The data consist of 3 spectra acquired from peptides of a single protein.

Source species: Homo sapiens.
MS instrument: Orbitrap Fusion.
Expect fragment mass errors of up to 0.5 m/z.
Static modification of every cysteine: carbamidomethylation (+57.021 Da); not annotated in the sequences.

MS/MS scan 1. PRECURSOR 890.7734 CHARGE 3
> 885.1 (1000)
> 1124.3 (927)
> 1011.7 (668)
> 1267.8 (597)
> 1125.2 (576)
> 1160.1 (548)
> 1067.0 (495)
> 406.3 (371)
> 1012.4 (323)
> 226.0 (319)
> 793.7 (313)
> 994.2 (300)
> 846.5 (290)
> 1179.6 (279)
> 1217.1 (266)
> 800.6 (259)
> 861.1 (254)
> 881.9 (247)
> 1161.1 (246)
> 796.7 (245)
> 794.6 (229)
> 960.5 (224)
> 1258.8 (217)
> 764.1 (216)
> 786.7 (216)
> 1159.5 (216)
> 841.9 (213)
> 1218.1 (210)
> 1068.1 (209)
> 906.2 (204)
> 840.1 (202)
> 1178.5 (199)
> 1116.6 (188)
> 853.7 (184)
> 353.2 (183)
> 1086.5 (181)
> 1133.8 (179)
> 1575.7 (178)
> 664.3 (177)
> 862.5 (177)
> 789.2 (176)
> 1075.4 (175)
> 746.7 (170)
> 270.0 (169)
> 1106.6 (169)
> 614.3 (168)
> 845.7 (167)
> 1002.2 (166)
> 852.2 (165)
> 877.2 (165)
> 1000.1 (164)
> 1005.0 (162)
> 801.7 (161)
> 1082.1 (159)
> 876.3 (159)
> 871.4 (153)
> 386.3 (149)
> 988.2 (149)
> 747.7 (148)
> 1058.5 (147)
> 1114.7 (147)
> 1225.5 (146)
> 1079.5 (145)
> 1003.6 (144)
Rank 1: K[+8.0142]TDAPQPDVK[+8.0142]EEEEEK[+8.0142]EEEK[+8.0142]DK[+8.0142]
Estimated confidence: 99%
Peak identities:
y2: 270.0
b3: 353.2
y3: 406.3
y5: 664.3
y6: 793.7
y21+++: 845.7
b15-H2O++: 862.5
b15++: 871.4
p-H2O+++: 885.1
b9: 960.5
y16++: 1011.7
y8: 1058.5
y17++: 1075.4
b10-NH3: 1079.5
y18++: 1124.3
y19++: 1159.5
y20++: 1217.1
b11: 1225.5
b21++ or y21-H2O++: 1258.8
y21++: 1267.8

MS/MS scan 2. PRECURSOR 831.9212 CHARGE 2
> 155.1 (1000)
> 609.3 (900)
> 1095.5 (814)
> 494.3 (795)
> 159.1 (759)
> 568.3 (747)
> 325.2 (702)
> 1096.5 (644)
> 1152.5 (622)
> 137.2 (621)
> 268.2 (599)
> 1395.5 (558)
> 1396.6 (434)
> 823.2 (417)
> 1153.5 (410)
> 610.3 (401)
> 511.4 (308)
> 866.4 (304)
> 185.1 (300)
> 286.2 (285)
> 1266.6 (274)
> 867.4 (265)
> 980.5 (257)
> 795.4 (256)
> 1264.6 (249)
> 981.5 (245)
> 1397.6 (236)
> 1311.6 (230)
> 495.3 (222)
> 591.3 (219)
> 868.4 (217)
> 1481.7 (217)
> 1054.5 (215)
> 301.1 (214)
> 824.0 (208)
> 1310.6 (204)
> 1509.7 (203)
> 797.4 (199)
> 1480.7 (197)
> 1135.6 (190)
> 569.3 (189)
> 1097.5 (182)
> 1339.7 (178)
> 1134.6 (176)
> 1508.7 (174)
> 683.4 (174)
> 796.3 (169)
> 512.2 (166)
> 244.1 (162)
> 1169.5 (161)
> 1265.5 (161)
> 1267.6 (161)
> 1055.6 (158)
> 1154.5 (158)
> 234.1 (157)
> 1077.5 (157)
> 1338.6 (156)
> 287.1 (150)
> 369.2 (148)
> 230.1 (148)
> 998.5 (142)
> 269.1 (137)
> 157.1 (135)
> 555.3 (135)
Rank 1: R[+10.0083]IVDDWANDGWGLK[+8.0142]
Estimated confidence: 99%
Peak identities:
y1-H2O: 137.2
y1: 155.1
imm W: 159.1
y2: 268.2
y3: 325.2
b4: 494.3
b4 isotope: 495.3
y4: 511.4
y5: 568.3
y5 isotope: 569.3
b5-H2O: 591.3
b5: 609.3
b5 isotope: 610.3
y6: 683.4
b6: 795.4
b6 isotope: 796.3
y7: 797.4
p-H2O++: 823.2
b7: 866.4
b8: 980.5
y9: 1054.5
y9 isotope: 1055.6
b9-H2O: 1077.5
b9: 1095.5
b9 isotope: 1096.5
b10-H2O: 1134.6
b10-NH3: 1135.6
b10: 1152.5
b10 isotope: 1153.5
y10: 1169.5
y11-H2O: 1266.6
a11: 1310.6
b11: 1338.6
b12: 1395.5
b12 isotope: 1396.6
b13: 1508.7
b13 isotope: 1509.7

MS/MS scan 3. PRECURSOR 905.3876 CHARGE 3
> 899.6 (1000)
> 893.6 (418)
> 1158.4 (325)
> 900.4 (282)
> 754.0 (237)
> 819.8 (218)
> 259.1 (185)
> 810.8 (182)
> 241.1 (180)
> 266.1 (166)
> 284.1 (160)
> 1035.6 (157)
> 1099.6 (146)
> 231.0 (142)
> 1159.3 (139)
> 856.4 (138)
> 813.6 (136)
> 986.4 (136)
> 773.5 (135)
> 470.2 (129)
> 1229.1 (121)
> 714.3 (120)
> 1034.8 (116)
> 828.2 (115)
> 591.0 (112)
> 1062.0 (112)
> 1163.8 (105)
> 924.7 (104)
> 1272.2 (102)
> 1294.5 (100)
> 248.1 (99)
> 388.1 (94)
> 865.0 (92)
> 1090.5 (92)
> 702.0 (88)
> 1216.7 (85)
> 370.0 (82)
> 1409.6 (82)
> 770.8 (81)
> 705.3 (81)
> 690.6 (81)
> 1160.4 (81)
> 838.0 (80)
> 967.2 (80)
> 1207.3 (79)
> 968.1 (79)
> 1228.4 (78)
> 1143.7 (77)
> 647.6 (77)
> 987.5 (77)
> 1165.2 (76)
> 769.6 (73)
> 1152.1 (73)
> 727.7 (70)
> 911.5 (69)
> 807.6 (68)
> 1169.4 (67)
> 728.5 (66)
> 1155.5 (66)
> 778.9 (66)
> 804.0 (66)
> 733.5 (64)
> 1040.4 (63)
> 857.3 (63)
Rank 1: EEEEEK[+8.0142]EEEK[+8.0142]DK[+8.0142]GDEEEEGEEK[+8.0142]
Estimated confidence: 99%
Peak identities:
b2-H2O: 241.1
b2: 259.1
y2-H2O: 266.1
y2: 284.1
b3-H2O: 370.0
b3: 388.1
y4: 470.2
y11++: 647.6
y17+++: 690.6
b11-H2O++: 702.0
y12++: 705.3
y18+++: 733.5
y13++: 773.5
b12++: 778.9
b13++: 807.6
y14++: 838.0
b14++: 865.0
y15-H2O++: 893.6
p-H2O+++: 899.6
b7: 911.5
y16++: 967.2
y8: 986.4
y8 isotope: 987.5
y17++: 1034.8
b8: 1040.4
y18-H2O++: 1090.5
y18++: 1099.6
y10: 1158.4
y10 isotope: 1159.3
b9: 1169.4
y20++: 1228.4
y11: 1294.5
y12: 1409.6

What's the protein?
Calnexin (CANX, P27824).

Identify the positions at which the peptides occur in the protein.
RIVDDWANDGWGLK (445-458), KTDAPQPDVKEEEEEKEEEKDK (516-537), EEEEEKEEEKDKGDEEEEGEEK (526-547).

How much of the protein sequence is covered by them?
They account for 46 of the protein's 592 residues (8%).